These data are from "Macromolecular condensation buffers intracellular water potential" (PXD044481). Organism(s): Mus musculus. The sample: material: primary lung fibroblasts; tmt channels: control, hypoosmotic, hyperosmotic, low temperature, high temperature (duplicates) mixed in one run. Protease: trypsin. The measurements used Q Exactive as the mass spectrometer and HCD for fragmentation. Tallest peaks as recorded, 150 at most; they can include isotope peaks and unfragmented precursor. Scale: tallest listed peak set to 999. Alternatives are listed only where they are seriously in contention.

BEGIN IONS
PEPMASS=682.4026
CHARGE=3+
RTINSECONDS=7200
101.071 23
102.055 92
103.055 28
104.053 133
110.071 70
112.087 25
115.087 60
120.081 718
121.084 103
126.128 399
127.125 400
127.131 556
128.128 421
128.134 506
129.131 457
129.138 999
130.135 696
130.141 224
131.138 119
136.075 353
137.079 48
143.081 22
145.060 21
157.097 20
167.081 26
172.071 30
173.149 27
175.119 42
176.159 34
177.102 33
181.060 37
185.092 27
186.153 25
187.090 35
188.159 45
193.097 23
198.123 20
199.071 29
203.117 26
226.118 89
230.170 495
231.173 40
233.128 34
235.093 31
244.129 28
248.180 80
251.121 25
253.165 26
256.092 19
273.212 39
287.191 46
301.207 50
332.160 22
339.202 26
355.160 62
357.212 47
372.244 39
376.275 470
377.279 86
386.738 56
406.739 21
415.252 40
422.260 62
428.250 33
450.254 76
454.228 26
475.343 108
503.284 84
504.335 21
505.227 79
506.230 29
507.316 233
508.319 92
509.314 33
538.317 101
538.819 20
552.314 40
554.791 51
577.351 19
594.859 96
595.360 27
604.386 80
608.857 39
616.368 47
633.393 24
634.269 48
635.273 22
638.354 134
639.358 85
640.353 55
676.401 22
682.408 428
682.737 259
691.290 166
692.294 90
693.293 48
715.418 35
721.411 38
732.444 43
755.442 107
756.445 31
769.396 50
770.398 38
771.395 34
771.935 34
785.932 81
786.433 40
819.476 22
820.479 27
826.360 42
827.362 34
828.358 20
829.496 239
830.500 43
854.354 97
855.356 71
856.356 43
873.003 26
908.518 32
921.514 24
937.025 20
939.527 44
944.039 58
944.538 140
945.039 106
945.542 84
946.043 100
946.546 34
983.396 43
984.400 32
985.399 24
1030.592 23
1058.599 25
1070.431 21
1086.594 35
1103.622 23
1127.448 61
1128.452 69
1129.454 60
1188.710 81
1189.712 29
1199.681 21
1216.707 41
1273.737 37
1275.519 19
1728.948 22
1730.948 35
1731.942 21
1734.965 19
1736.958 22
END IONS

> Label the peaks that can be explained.
y1 = 376.275, y2 = 475.343, y3 = 604.386, y4 = 732.444, y5 = 829.496, y5(2+) = 415.252, y9 = 1273.737, y10(2+) = 715.418, y13(2+) = 873.003, b1 = 301.207, b2 = 372.244, b3 = 503.284, b4 = 616.368, b5(2+) = 386.738, b8 = 1103.622, b8(2+) = 552.314, b9 = 1216.707, b9(2+) = 608.857, b11(2+) = 721.411, b12(2+) = 785.932, y5-17(2+) = 406.739, b5-17 = 755.442, b7-17 = 939.527, b8-17 = 1086.594, b9-17 = 1199.681, a1 = 273.212, a9 = 1188.710, prec-18(3+) = 676.401, prec(3+) = 682.408, int PSF = 332.160, int IPQ = 339.202, int PQE = 355.160, int PQEV = 454.228, Q immonium = 101.071, E immonium = 102.055, M immonium = 104.053, R-17 immonium = 112.087, F immonium = 120.081, cleaved tag = 230.170, tag reporter = 126.128, tag reporter = 127.125, tag reporter = 127.131, tag reporter = 128.128, tag reporter = 128.134, tag reporter = 129.131, tag reporter = 129.138, tag reporter = 130.135, tag reporter = 130.141, tag reporter = 131.138, F immonium M+1 = 121.084, cleaved tag M+1 = 231.173, y1 M+1 = 377.279, prec(3+) M+1 = 682.737, b5-17 M+1 = 756.445, b12(2+) M+1 = 786.433, y5 M+1 = 830.500, a9 M+1 = 1189.712

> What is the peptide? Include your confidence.
[+229.1629]-AAMLRPSFIPQEVK[+229.1629] 99%
Likely co-fragmented peptide: [+229.1629]-C[+57.0215]DEGYESGFMMMK[+229.1629] [z=3] - b2 = 505.227, y2 = 507.316, b3 = 634.269, y3 = 638.354, b4 = 691.290, y4 = 769.396, b5 = 854.354, b6 = 983.396, b7 = 1070.431, b8 = 1127.448